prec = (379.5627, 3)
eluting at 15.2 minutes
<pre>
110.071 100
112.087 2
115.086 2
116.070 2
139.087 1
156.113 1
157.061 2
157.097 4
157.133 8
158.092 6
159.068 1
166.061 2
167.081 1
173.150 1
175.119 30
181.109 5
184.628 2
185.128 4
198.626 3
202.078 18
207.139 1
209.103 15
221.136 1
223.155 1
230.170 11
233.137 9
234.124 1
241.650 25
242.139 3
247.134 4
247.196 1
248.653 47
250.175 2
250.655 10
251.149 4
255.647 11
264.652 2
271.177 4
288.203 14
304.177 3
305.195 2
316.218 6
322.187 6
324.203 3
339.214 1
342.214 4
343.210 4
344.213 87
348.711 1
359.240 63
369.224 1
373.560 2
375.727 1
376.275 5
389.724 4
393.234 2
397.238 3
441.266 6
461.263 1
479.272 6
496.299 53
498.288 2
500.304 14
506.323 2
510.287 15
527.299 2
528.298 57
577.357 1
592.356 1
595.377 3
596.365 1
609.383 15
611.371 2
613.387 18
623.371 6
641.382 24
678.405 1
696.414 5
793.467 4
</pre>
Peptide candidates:
  [TMT6plex]-NPSLHAIR, 99%
Mods: a TMT 6/10/11-plex tag on the N-terminus
Monoisotopic mass: 1135.6665 Da
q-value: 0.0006
Observed mass: 1135.666 Da
Residues whose order the peaks leave open: none
Explained peaks:
m/z 110.071: imm(H)
m/z 112.087: imm(R-NH3)
m/z 157.133: int(AI-CO)
m/z 158.092: y1-NH3
m/z 175.119: y1
m/z 181.109: int(HA-CO)
m/z 185.128: int(AI)
m/z 209.103: int(HA)
m/z 223.155: int(LH-CO)
m/z 230.170: whole tag
m/z 248.653: y4^2
m/z 251.149: int(LH)
m/z 271.177: y2-NH3
m/z 288.203: y2
m/z 305.195: y5^2
m/z 316.218: a1
m/z 322.187: int(LHA)
m/z 342.214: y3-NH3
m/z 344.213: b1
m/z 348.711: y6^2
m/z 359.240: y3
m/z 373.560: prec-H2O^3
m/z 389.724: b5^2
m/z 397.238: y7^2
m/z 441.266: b2
m/z 479.272: y4-NH3
m/z 496.299: y4
m/z 500.304: a3
m/z 510.287: b3-H2O
m/z 528.298: b3
m/z 592.356: y5-NH3
m/z 609.383: y5
m/z 613.387: a4
m/z 623.371: b4-H2O
m/z 641.382: b4
m/z 678.405: y6-H2O
m/z 696.414: y6
m/z 793.467: y7

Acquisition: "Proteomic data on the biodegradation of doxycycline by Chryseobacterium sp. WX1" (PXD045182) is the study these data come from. This sample is of Chryseobacterium sp. P567 origin. Experimental condition: strain: WX1; material: cells; time: 24 h; medium: doxycycline degradation medium. The digestion used trypsin. Measured on Orbitrap Exploris 480 (HCD).